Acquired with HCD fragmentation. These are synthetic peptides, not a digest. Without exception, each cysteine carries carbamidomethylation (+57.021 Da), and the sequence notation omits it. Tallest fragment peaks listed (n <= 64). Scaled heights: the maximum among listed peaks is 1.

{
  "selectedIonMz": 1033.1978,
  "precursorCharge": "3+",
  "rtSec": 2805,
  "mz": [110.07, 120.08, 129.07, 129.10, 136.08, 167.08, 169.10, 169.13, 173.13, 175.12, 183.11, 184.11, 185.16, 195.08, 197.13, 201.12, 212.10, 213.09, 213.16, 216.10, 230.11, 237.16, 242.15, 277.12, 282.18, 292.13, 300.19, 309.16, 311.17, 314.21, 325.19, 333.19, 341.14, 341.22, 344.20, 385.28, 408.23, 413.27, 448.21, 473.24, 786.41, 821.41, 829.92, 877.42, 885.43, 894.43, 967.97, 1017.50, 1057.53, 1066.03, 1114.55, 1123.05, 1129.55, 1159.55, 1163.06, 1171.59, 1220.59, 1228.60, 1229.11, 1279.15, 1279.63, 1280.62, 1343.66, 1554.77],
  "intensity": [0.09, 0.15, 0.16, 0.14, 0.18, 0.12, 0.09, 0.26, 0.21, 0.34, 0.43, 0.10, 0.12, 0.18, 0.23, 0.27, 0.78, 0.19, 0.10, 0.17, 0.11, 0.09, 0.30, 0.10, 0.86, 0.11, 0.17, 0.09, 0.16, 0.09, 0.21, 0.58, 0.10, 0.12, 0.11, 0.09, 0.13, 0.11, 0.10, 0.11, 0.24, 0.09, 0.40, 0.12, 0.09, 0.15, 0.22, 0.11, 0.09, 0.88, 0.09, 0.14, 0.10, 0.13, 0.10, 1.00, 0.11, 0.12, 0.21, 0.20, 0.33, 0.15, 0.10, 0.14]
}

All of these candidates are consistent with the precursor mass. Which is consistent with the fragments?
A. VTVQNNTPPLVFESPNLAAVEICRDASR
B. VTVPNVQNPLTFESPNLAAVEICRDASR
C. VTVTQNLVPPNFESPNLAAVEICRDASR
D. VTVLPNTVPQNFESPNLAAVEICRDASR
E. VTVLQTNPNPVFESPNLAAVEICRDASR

E, sequence VTVLQTNPNPVFESPNLAAVEICRDASR. A count of matched b and y ions gives 11 for A, 10 for B, 11 for C, 11 for D and 17 for E.

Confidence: 0.99
Annotated peaks: Imm-F 120.08, internal PV-CO 169.13, a2 173.13, y1 175.12, b2-H2O 183.11, internal NP-CO 184.11, internal VL-CO 185.16, internal PV 197.13, b2 201.12, internal NP 212.10, internal VL 213.16, y4-NH3^2 216.10, internal QT 230.11, internal LQ 242.15, internal FE 277.12, b3-H2O 282.18, b3 300.19, internal PNP 309.16, internal NPV 311.17, internal TVL 314.21, internal PNL 325.19, y3 333.19, internal VLQ 341.22, internal PVF 344.20, a4 385.28, internal PNPV 408.23, b4 413.27, y4 448.21, internal PVFE 473.24, y14^2 786.41, y15-NH3^2 821.41, y15^2 829.92, y7 877.42, y16-H2O^2 885.43, y16^2 894.43, y17^2 967.97, y18^2 1017.50, y19-NH3^2 1057.53, y19^2 1066.03, y20-NH3^2 1114.55, y20^2 1123.05, y10-NH3 1159.55, y21-NH3^2 1163.06, y21^2 1171.59, y22^2 1228.60, y23^2 1279.15, y12-NH3 1343.66, y14-NH3 1554.77